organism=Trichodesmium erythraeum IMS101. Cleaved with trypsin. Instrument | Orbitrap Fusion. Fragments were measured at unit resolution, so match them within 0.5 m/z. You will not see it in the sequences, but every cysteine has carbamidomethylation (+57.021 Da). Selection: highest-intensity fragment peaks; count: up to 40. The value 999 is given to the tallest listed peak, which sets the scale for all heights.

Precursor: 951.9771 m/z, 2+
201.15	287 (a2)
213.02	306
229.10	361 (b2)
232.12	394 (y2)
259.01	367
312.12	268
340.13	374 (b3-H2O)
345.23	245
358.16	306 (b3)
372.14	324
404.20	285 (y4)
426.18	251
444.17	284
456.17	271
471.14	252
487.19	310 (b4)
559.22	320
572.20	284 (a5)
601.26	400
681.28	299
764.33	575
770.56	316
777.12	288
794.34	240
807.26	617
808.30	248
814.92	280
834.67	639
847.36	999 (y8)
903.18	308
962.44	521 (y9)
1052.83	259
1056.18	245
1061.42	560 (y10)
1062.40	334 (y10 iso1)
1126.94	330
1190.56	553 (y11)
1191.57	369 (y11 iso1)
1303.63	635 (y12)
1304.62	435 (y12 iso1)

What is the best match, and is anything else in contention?
EVEEIIEVDACLVATGR [firm]